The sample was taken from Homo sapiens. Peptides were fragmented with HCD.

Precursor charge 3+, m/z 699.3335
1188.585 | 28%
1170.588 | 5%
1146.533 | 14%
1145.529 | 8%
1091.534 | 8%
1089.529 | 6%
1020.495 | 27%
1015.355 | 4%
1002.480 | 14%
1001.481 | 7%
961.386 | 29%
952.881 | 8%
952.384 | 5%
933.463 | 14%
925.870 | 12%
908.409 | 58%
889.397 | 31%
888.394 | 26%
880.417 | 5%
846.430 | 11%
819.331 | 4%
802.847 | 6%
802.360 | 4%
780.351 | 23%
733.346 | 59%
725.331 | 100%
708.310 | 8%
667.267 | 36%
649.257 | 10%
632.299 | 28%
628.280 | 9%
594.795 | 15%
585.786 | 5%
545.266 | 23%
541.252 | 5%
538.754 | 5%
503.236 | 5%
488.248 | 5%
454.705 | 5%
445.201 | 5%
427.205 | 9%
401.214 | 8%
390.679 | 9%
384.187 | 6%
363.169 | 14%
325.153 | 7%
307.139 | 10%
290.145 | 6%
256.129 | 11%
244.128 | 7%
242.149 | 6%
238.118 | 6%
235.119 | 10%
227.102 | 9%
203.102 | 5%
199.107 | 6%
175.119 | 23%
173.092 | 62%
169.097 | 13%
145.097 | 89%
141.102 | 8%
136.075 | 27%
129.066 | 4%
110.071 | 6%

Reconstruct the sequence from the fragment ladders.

For precursor m/z 699.3335 and charge 3+: neutral mass 2094.979 Da.

y series read C-terminus first; origin at water plus a proton (19.018):
y1 175.119: +156.101 = R
y3 401.214: +226.095 = perhaps E + P (order unknown)
y4 488.248: +87.034 = S
y5 545.266: +57.018 = G
y6 632.299: +87.033 = S
y7 733.346: +101.047 = T
y8 846.430: +113.084 = L/I
y9 933.463: +87.033 = S
y10 1020.495: +87.032 = S
y11 1091.534: +71.039 = A
y12 1188.585: +97.051 = P
Last y ion to MH+: 907.40 = an unresolved gap

b series | from N-terminus | start H+ (1.007):
b2 235.119: +234.112 = perhaps A + Y, or F + S, or H + P (order unknown)
b? 667.267: +432.148 = an unresolved gap
b? 780.351: +113.084 = L/I
b? 908.409: +128.058 = Q

Result: (234.112 Da)(432.148 Da)LQPASSLTSGS(226.095 Da)R, incomplete where a mass is shown. Leu and Ile weigh the same, so both are written L.

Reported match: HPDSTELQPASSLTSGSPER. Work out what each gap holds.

HP accounts for the 234.112 gap (calc. 234.112).
DSTE accounts for the 432.148 gap (calc. 432.149).
PE accounts for the 226.095 gap (calc. 226.095).
The peptide's calculated mass is 2094.982 Da.

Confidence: very strong
Peaks accounted for:
imm. H: 110.071
int. PA-CO: 141.102
int. PA: 169.097
y1: 175.119
int. PE-CO: 199.107
int. PE: 227.102
b2: 235.119
int. PAS-H2O: 238.118
int. LQ: 242.149
int. PAS: 256.129
y3-NH3: 384.187
b7²⁺: 390.679
y3: 401.214
b8²⁺: 454.705
y4: 488.248
b9²⁺: 503.236
b10²⁺: 538.754
y5: 545.266
y12-H2O²⁺: 585.786
y12²⁺: 594.795
y6: 632.299
b6-H2O: 649.257
b6: 667.267
y7: 733.346
b7: 780.351
y8: 846.430
a8: 880.417
b8: 908.409
y9: 933.463
y10-H2O: 1002.480
y10: 1020.495
y11: 1091.534
b11-H2O: 1145.529
y12: 1188.585